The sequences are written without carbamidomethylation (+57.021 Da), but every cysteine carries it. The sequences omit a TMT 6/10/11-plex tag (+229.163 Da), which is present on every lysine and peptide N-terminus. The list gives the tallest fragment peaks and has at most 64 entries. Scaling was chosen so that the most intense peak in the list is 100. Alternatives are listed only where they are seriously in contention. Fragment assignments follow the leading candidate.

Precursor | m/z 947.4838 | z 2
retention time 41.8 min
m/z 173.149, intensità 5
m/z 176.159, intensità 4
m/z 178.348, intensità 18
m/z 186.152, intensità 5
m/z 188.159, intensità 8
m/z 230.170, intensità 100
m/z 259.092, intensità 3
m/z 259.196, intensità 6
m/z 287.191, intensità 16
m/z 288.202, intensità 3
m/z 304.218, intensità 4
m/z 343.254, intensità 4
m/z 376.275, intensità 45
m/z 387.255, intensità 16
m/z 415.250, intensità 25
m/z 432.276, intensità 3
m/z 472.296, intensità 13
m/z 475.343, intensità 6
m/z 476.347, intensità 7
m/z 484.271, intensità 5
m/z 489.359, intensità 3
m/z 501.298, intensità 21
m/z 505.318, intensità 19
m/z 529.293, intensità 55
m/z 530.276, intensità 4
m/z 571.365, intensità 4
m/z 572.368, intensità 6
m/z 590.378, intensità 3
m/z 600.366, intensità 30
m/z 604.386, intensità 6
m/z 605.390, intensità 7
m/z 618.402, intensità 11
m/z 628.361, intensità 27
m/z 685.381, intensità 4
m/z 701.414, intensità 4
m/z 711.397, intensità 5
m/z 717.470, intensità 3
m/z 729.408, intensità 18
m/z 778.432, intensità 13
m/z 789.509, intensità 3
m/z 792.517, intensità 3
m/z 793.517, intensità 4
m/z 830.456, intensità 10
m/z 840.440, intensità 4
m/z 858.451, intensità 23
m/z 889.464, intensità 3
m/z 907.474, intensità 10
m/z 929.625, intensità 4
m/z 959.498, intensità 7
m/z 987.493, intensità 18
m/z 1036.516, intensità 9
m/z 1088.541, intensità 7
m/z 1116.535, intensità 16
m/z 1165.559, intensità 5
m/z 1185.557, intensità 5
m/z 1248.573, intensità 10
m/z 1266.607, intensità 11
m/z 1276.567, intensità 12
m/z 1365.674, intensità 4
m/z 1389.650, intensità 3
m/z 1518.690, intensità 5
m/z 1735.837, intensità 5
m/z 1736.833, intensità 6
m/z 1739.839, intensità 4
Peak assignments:
tag ion: 230.170
EE internal: 259.092
a_1: 259.196
b_1: 287.191
y_1: 376.275
a_2: 387.255
b_2: 415.250
a_3: 501.298
y_2: 505.318
b_3: 529.293
a_4: 600.366
y_3: 618.402
b_4: 628.361
a_5: 701.414
b_5-H2O: 711.397
b_5: 729.408
y_4: 778.432
a_6: 830.456
b_6-H2O: 840.440
b_6: 858.451
y_5-H2O: 889.464
y_5: 907.474
a_7: 959.498
b_7: 987.493
y_6: 1036.516
a_8: 1088.541
b_8: 1116.535
y_7: 1165.559
a_9: 1248.573
y_8: 1266.607
b_9: 1276.567
y_9: 1365.674
b_10: 1389.650
b_11: 1518.690
Likeliest peptide: GQNVTEEECLEK
Confidence: 99%
Alternatives: none close
Formula: C73[13C]8H134N18[15N]2O29S | Explained intensity: 78% | Backbone bonds with an ion: 11 of 11 | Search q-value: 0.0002

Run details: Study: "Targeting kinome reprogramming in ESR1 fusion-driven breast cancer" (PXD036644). The study's record names Homo sapiens and Mus musculus. The study profiles proteome, phosphoproteome and enriched kinome of estrogen receptor-positive breast cancer patient-derived xenograft tumors, including ESR1 fusion-driven models, to find kinase reprogramming that could be targeted. Tumors were compared in multiplexed TMT experiments with deep fractionation and by targeted kinobead assays. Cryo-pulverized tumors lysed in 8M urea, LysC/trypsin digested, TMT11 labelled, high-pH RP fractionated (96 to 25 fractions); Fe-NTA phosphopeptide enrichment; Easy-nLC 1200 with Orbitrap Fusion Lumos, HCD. Conditions of this sample: material: patient-derived xenograft tumor; clinical group: ER-positive breast cancer; fraction: 05. The protein sample was treated with trypsin for digestion. The experiment used HCD for fragmentation.